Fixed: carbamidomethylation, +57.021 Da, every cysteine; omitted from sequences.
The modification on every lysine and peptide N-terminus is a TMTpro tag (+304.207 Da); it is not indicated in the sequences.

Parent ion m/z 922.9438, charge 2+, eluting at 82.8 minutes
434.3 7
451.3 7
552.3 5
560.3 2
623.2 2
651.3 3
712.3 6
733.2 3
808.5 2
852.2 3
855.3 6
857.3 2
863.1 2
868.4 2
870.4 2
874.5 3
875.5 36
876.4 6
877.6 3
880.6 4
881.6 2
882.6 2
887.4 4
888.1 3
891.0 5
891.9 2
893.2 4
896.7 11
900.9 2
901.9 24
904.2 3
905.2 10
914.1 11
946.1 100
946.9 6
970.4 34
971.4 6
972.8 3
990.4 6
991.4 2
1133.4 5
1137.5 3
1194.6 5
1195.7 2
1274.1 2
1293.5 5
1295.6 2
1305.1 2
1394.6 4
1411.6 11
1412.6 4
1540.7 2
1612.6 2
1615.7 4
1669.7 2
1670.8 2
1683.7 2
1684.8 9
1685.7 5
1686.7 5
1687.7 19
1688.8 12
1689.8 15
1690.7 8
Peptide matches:
* EGCGFDYCTK (very high)
Monoisotopic mass: 1843.8730 Da
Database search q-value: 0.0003
Source protein: F-box only protein 5 (FBXO5, Q9UKT4)
Species: Homo sapiens
Order not shown by the fragments: G2-C3
Peak annotations: 451.3 [y1]; 552.3 [y2]; 651.3 [b3]; 712.3 [y3]; 855.3 [b5]; 875.5 [y4]; 876.4 [y4 isotope]; 914.1 [precursor-H2O++]; 970.4 [b6]; 971.4 [b6 isotope]; 990.4 [y5]; 991.4 [y5 isotope]; 1133.4 [b7]; 1137.5 [y6]; 1194.6 [y7]; 1195.7 [y7 isotope]; 1293.5 [b8]; 1411.6 [y9]; 1412.6 [y9 isotope]

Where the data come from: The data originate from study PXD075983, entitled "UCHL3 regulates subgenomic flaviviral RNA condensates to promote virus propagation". Taxonomy: Homo sapiens. Sample conditions: strain: HEK293; material: streptavidin pulldown of cell lysate; extract: biotinylated proteins (BASU proximity labelling, streptavidin enrichment); mixed conditions: ZIKV sfRNA-BoxB or control RNA motif, Zika virus or mock infection. For digestion, trypsin was used. Peptides were fragmented with CID and the spectra were recorded on Q Exactive HF. Fragment masses are of low resolution, good to about 0.5 m/z.